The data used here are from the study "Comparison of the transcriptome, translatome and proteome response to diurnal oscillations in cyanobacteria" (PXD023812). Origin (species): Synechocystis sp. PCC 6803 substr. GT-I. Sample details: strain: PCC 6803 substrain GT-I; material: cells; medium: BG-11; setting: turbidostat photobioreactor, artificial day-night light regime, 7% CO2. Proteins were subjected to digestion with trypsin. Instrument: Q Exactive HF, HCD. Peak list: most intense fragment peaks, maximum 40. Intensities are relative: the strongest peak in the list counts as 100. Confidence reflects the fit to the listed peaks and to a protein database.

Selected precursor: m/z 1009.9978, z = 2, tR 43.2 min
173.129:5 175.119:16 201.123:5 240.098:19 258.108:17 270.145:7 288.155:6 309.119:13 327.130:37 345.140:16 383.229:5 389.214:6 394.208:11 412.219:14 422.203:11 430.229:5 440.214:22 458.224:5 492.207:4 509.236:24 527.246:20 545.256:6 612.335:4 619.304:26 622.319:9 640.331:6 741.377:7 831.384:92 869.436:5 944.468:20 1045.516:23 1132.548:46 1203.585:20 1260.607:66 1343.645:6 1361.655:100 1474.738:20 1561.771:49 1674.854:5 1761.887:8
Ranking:
1. EQSISITGASTLPDTEVDR | confident
Mass error: +0.3 ppm; Backbone bonds with an ion: 14 of 18; Protein: Chaperone protein DnaK2 (dnaK2, P22358); Protein's organism: Synechocystis sp.; Precursor neutral mass: 2017.981 Da; Order taken from the database: E1-Q2, P13-D14, T15-E16, V17-D18
Peaks accounted for: {"173.129": "SI-28 internal", "175.119": "y1", "201.123": "SI internal", "240.098": "b2-18", "258.108": "b2", "270.145": "SIS-18 internal", "288.155": "SIS internal", "327.130": "b3-18", "345.140": "b3", "389.214": "y3", "430.229": "a4", "440.214": "b4-18", "458.224": "b4", "527.246": "b5-18", "545.256": "b5", "619.304": "y5", "640.331": "b6-18", "741.377": "b7-18", "831.384": "y7", "869.436": "b9-18", "944.468": "y8", "1045.516": "y9", "1132.548": "y10", "1203.585": "y11", "1260.607": "y12", "1343.645": "y13-18", "1361.655": "y13", "1474.738": "y14", "1561.771": "y15", "1674.854": "y16", "1761.887": "y17"}